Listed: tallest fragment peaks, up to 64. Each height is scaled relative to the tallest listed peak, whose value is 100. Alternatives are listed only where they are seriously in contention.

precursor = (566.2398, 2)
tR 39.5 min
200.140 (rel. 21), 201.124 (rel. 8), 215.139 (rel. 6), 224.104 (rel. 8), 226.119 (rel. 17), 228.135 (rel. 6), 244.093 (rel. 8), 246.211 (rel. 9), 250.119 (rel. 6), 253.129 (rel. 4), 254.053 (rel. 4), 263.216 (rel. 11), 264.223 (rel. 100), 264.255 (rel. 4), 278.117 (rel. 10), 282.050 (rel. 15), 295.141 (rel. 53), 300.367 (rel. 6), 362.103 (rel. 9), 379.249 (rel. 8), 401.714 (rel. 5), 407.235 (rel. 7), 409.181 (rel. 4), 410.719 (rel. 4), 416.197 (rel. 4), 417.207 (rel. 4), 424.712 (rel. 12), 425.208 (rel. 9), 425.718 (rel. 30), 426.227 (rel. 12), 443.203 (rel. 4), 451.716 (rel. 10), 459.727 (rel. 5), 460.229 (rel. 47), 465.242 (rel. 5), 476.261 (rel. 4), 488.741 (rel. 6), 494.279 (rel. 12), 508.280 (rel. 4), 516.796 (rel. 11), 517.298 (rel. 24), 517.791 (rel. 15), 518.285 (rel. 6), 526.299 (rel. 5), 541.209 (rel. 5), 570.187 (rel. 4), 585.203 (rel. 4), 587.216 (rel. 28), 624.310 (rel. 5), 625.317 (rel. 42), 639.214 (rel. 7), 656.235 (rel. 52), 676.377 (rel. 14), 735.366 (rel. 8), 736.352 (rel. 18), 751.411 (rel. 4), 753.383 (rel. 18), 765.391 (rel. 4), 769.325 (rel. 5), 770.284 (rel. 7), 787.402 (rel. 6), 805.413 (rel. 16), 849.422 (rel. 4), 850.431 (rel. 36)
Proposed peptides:
1. GGS[+79.9663]PQMDDIK[+4.0251], 99%
Molecular formula: C42H67[2H]4N12O20PS; Matched intensity: 50%; Bonds covered: 6 of 9; Protein's organism: Homo sapiens; Measured neutral mass: 1130.465 Da
Fragment annotation: 226.119 (internal PQ), 246.211 (y2-H2O), 254.053 (a3), 264.223 (y2), 282.050 (b3), 362.103 (internal MDD), 379.249 (y3), 409.181 (b5-H3PO4), 417.207 (y7-NH3++), 425.718 (y7++), 460.229 (y8-H3PO4++), 476.261 (y4-H2O), 488.741 (y9-H3PO4++), 494.279 (y4), 587.216 (internal PQMDD), 625.317 (y5), 735.366 (y6-H2O), 736.352 (y6-NH3), 753.383 (y6), 770.284 (b8-H3PO4), 850.431 (y7)

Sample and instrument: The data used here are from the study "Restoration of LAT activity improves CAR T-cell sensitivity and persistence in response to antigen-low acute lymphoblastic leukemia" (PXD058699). The analysed material came from Homo sapiens. Experimental condition: strain: Jurkat (CD22BBz CAR clone) co-incubated with NALM6; material: cells; time: 15 min co-incubation; extract: phosphopeptides (TiO2 and Fe-NTA enrichment); fraction: high pH fraction 11. Digested with trypsin. The mass spectrometer used was Q Exactive HF-X, with HCD as the fragmentation method.